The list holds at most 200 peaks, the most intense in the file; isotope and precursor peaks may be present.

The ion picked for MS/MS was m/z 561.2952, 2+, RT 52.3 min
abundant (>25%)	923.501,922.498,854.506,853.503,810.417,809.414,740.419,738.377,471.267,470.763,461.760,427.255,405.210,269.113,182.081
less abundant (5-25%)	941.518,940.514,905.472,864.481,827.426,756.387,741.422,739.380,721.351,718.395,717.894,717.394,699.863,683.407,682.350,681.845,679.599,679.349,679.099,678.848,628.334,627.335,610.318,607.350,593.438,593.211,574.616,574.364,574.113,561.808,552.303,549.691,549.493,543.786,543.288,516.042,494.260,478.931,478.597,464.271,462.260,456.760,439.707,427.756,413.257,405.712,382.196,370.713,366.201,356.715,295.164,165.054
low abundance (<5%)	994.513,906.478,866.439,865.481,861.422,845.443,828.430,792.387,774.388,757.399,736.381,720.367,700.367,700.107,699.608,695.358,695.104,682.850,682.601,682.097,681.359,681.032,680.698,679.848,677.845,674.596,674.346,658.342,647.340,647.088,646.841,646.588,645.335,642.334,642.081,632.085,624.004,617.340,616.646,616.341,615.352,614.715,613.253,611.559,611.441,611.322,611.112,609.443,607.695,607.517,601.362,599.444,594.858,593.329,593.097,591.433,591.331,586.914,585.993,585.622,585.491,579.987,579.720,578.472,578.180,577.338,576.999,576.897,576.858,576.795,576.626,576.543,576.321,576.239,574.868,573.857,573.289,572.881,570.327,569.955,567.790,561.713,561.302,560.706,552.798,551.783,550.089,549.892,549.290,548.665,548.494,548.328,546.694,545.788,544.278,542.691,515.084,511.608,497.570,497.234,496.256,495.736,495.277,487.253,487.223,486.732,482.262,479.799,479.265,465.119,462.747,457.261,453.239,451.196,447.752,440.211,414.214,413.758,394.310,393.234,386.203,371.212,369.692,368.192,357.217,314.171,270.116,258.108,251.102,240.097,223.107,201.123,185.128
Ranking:
- EQKELQALY, almost certain, 99%
Modified residues: none
Molecular formula: C50H80N12O17
Share of listed intensity explained: 38%
Bonds covered: 7 of 8
Organism: Homo sapiens
Measured neutral mass: 1120.576 Da
Order not shown by the fragments: E1-Q2
Marked peaks: 182.081 = y1, 185.128 = internal AL, 240.097 = b2-H2O, 258.108 = b2, 295.164 = y2, 366.201 = y3, 368.192 = b3-H2O, 369.692 = b6-H2O^2, 386.203 = b3, 405.210 = b7-H2O^2, 405.712 = b7-H2O^2 iso1, 414.214 = b7^2, 470.763 = b8^2, 471.267 = b8^2 iso1, 494.260 = y4, 497.234 = b4-H2O, 607.350 = y5, 610.318 = b5-H2O, 611.322 = b5-H2O iso1, 736.381 = y6, 738.377 = b6-H2O, 739.380 = b6-H2O iso1, 756.387 = b6, 809.414 = b7-H2O, 810.417 = b7-H2O iso1, 827.426 = b7, 828.430 = b7 iso1, 864.481 = y7, 865.481 = y7 iso1, 922.498 = b8-H2O, 923.501 = b8-H2O iso1, 940.514 = b8, 941.518 = b8 iso1
Likely interfering peptide: RVHAYIISY, 2+, precursor 561.31. Ions: 269.113 = y2, 382.196 = y3, 393.234 = b3, 464.271 = b4, 495.277 = y4, 627.335 = b5, 658.342 = y5, 740.419 = b6, 853.503 = b7, 866.439 = y7

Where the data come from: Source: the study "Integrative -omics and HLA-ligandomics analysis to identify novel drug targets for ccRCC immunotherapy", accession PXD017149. Organism: Homo sapiens. Sample details: material: tumor tissue; clinical group: clear cell renal cell carcinoma; extract: HLA class I peptides (W6/32 immunoprecipitation). The peptides were measured without protease digestion. Acquired on LTQ Orbitrap with CID.